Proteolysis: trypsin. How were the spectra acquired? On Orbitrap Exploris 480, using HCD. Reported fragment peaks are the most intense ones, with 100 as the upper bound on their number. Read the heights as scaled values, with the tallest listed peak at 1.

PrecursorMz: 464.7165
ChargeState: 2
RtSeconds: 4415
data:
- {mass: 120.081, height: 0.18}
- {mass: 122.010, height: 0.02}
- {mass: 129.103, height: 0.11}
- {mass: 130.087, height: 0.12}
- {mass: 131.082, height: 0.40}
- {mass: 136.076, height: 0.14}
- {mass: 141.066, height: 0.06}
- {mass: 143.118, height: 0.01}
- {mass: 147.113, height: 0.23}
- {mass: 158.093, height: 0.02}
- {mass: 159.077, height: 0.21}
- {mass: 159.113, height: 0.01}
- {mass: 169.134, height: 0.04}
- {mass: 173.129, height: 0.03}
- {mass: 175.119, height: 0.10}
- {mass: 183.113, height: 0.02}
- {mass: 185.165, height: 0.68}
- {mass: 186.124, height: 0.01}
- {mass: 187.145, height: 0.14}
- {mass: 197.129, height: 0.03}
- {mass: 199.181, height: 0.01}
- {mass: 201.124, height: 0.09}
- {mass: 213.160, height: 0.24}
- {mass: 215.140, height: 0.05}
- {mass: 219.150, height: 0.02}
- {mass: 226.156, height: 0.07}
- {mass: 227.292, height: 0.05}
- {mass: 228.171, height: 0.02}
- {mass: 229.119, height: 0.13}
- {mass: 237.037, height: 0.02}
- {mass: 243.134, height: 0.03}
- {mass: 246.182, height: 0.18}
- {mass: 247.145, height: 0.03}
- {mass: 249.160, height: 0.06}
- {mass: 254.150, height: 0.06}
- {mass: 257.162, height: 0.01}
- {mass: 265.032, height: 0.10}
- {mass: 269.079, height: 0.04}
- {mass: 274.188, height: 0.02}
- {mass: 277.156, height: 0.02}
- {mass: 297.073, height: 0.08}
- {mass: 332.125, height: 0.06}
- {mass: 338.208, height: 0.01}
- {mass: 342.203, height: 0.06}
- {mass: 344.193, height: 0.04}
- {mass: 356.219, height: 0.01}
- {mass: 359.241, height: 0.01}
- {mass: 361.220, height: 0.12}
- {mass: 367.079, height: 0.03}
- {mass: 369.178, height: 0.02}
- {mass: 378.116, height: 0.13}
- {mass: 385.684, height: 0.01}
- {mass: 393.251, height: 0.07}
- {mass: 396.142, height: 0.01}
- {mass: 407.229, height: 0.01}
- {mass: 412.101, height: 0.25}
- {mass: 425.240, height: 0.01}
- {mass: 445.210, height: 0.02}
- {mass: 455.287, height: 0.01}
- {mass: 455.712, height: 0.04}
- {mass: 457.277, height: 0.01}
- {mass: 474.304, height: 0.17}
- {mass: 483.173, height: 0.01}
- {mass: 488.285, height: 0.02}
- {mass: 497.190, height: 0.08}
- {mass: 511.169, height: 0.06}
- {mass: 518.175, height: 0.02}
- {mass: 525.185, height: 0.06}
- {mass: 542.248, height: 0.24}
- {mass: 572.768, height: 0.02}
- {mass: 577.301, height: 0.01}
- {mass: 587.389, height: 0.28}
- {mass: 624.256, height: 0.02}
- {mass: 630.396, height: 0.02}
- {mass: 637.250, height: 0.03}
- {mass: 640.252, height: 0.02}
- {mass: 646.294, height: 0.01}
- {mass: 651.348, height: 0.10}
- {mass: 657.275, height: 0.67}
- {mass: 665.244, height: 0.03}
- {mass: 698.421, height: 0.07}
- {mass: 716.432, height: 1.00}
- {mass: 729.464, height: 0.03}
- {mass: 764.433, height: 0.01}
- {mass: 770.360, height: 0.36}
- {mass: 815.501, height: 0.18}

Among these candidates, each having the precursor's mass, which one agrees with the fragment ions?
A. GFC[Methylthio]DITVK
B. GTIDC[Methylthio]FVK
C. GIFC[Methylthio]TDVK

The answer is B. Count the b and y ions that match: 2 for A, 8 for B and 2 for C.

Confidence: near certain, 99%
Ion assignments:
  120.081 imm(F)
  129.103 y1-H2O
  130.087 y1-NH3
  131.082 a2
  141.066 b2-H2O
  147.113 y1
  159.077 b2
  228.171 y2-H2O
  246.182 y2
  254.150 b3-H2O
  369.178 b4-H2O
  378.116 int(IDC[Methylthio])
  385.684 y6++
  393.251 y3
  396.142 int(C[Methylthio]FV)
  412.101 int(DC[Methylthio]F)
  455.712 prec-H2O++
  511.169 int(DC[Methylthio]FV)
  518.175 b5-H2O
  525.185 int(IDC[Methylthio]F)
  542.248 y4
  640.252 y5-NH3
  657.275 y5
  665.244 b6-H2O
  770.360 y6